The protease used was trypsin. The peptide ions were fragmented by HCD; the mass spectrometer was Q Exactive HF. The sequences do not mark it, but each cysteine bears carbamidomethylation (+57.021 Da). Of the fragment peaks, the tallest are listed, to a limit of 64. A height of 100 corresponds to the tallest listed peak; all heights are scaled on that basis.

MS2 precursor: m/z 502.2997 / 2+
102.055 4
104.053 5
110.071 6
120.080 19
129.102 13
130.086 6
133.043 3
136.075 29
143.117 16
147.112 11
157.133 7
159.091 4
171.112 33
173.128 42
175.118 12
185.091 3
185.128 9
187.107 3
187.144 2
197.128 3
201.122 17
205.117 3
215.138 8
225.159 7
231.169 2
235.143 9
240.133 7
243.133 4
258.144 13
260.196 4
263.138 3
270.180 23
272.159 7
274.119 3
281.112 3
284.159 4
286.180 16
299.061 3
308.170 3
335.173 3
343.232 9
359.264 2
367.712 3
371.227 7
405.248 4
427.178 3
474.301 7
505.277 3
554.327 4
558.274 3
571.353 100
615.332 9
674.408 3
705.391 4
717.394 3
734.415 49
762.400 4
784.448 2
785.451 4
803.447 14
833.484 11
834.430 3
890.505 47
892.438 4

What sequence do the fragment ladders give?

The precursor m/z of 502.2997 at charge 2+ translates to a neutral mass of 1002.585 Da.

y series, reading in from the C-terminus, initial value water plus a proton (19.018):
y1 175.118: +156.100 = R
y 474.301: +299.183 = a mass that would fit L/I + W
y 571.353: +97.052 = P
y 734.415: +163.062 = Y
y 833.484: +99.069 = V
y 890.505: +57.021 = G
Final y -> MH+: 113.09 = L/I

Stepping through the b ions from the N-terminus, beginning from a proton (1.007):
b2 171.112: +170.105 = a mass that would fit A + V, or G + L/I
b3 270.180: +99.068 = V

Combined: LGVYP[299.183]R. These steps give only the mass of each gap. Read L as L or I.

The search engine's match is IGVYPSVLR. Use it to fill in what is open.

299.183 = SVL (calculated 299.185)
Calculated mass 1002.586 Da; observed 1002.585 Da.

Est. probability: 0.99
Fragment assignments: 136.075 Imm-Y, 143.117 a2+, 171.112 b2+, 175.118 y1+, 185.091 int. PS, 187.107 int. SV, 235.143 int. VY-CO, 263.138 int. VY, 270.180 b3+, 284.159 int. PSV, 286.180 y5++, 367.712 y6++, 474.301 y4+, 554.327 y5-NH3+, 571.353 y5+, 717.394 y6-NH3+, 734.415 y6+, 833.484 y7+, 890.505 y8+